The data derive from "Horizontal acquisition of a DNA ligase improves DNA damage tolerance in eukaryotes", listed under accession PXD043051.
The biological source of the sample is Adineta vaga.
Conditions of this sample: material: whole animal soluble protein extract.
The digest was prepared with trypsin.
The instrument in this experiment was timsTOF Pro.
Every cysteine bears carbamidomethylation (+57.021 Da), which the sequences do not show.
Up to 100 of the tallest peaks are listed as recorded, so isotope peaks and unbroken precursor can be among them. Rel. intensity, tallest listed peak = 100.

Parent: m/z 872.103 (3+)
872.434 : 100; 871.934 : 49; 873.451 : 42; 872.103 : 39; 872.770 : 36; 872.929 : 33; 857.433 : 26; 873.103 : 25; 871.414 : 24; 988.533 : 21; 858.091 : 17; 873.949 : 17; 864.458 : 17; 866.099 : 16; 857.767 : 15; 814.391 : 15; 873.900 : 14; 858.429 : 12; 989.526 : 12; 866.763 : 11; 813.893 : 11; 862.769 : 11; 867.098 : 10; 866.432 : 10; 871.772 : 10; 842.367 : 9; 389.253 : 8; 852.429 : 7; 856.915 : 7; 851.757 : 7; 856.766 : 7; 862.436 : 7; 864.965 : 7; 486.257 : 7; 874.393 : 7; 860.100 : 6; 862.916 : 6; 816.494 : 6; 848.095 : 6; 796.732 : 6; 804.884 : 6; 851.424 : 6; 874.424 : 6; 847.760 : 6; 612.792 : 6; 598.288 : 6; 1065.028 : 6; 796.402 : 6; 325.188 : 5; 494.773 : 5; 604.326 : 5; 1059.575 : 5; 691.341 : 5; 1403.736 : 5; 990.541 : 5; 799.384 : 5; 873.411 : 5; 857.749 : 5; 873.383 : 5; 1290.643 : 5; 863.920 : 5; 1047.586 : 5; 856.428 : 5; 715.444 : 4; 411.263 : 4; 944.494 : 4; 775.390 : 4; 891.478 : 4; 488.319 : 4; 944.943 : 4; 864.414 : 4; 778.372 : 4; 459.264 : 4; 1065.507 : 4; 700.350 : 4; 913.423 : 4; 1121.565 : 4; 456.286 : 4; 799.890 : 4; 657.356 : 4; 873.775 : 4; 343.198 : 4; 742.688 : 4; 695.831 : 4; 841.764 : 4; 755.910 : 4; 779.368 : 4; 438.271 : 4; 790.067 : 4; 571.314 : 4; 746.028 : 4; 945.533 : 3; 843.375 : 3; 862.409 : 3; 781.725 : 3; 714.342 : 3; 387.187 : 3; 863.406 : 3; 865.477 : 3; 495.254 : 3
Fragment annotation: none made
Peptide call: no peptide assigned
Precursor neutral mass: 2613.287 Da